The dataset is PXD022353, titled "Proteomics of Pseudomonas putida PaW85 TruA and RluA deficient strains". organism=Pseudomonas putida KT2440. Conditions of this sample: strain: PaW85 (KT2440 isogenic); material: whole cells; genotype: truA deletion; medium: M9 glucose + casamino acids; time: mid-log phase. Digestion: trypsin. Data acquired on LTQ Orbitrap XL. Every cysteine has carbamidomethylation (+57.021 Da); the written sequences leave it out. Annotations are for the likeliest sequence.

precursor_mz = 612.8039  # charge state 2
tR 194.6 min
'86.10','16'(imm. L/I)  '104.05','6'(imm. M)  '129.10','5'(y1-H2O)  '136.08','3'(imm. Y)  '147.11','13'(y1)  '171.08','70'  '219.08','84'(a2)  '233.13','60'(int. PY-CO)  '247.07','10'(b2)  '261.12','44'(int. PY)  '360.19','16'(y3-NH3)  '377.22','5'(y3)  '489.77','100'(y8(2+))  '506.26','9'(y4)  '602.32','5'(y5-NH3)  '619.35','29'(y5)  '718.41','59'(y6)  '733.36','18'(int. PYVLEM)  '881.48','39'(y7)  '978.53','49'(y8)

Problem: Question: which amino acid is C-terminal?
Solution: The residue is lysine (K).

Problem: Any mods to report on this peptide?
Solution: No, nothing to report.

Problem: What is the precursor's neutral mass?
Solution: The neutral mass is 1223.593 Da, from (m/z − 1.00728) × 2.

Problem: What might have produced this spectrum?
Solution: {"DMPYVLEMVK": "99%"}